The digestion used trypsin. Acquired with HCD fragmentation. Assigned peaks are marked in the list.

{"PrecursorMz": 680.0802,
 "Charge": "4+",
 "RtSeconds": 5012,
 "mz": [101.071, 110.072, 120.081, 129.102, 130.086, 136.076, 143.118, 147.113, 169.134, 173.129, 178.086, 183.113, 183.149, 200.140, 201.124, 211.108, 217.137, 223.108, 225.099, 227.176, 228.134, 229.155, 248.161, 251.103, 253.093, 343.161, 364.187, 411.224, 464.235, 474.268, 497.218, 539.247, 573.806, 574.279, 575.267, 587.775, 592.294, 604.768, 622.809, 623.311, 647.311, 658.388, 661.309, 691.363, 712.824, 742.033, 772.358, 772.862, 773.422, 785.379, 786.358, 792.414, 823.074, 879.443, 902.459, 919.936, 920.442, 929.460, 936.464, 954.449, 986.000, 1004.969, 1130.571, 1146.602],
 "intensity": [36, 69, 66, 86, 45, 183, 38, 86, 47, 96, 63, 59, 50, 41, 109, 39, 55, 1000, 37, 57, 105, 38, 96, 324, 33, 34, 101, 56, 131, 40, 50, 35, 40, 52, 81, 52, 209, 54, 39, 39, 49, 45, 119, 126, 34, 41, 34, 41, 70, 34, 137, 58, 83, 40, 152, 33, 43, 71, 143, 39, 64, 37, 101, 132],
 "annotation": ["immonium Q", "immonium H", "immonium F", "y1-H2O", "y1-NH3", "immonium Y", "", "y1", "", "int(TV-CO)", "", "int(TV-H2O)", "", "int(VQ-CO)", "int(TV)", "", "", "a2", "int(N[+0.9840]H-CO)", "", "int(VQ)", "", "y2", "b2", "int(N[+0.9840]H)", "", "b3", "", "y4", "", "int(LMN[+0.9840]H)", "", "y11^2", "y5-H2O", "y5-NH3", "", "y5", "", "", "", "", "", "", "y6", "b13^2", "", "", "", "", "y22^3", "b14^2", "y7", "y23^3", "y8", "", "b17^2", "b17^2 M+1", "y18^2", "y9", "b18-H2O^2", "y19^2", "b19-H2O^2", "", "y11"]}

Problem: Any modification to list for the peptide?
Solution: Affirmative: deamidation on N5.

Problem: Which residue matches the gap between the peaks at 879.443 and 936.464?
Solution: Here the gap is 57.021, a match for glycine (G) with its residue mass of 57.021.

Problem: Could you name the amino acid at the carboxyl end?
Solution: K, that is, lysine.

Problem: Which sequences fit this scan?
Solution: SYLMN[+0.9840]HLAGQNHGFPLGSTVQSETK
How sure: 95%
Alternatives: none